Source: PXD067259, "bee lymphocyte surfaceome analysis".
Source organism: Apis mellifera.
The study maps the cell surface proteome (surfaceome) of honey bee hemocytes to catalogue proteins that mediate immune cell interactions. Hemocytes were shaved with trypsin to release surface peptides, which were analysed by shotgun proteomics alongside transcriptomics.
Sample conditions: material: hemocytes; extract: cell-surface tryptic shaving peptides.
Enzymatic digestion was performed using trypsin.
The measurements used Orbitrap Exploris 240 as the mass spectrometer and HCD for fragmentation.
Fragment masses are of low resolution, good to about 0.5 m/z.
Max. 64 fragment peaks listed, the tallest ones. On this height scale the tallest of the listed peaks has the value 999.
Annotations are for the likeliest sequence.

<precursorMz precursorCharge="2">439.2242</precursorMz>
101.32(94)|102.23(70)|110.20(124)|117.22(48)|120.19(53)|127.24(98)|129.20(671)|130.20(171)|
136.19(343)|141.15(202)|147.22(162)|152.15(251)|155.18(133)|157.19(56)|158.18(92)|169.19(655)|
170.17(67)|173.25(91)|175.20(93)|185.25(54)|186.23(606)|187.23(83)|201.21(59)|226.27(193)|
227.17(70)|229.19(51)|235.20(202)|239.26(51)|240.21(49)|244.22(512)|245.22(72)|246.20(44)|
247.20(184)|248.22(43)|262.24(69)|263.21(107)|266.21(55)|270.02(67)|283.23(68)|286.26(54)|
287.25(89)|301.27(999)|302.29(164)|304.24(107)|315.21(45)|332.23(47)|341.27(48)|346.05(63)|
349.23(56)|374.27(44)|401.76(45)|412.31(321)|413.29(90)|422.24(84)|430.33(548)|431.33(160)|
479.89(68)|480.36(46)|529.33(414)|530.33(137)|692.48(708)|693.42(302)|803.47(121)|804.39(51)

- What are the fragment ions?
  147.22: y1 +K, 244.22: y2 +P, 301.27: y3 +G, 529.33: y5 +VE, 692.48: y6 +Y, 186.23: b2 +GQ, 349.23: b3 +Y, 129.20: y1-18, 226.27: y2-18, 283.23: y3-18, 803.47: y7-17, 169.19: b2-17, 332.23: b3-17, 158.18: a2, 136.19: imm. Y, 530.33: y5 M+1, 693.42: y6 M+1, 804.39: y7-17 M+1

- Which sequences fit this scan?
  #1 GQYVEGPK (secure)

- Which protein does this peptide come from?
  Bee antiviral protein-1 (bap-1, A0A222LPT2), residues 87 to 94; the same sequence is also encoded elsewhere (other genes: 1).

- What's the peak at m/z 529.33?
  Identity of m/z 529.33: y5 - the last 5 residues (VEGPK), charge 1+.

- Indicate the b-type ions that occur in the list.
  b2 and b3.